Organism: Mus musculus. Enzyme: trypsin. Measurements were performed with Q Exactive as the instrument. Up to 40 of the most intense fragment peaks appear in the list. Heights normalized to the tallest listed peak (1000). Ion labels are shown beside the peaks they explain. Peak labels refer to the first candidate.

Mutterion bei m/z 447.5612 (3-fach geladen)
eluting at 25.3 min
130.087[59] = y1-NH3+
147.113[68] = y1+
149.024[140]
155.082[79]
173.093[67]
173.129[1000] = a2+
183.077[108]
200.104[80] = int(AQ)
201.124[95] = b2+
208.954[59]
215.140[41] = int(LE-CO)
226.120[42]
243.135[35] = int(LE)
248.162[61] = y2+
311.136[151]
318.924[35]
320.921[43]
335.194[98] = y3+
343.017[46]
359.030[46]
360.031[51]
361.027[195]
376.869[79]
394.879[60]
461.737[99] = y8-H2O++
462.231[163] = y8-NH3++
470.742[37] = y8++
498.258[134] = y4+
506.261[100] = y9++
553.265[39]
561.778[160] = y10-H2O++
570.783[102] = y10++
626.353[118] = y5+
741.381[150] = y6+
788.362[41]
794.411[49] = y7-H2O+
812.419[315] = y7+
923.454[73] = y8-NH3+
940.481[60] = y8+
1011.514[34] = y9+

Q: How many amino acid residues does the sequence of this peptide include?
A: The peptide is 12 residues long.

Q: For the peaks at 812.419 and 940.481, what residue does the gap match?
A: The difference is 128.062, which corresponds to glutamine (Q), residue mass 128.059.

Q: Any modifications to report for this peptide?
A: None.

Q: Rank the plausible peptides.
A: SLEAQADKYSTK
Assignment confidence: 0.99

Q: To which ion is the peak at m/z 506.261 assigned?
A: The ion y9++ accounts for m/z 506.261: the last 9 residues (AQADKYSTK), charge 2+.

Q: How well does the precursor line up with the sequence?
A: m/z calculated: 447.5613. Resulting error: -0.1 ppm.

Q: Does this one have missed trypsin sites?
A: 1 skipped, after K8.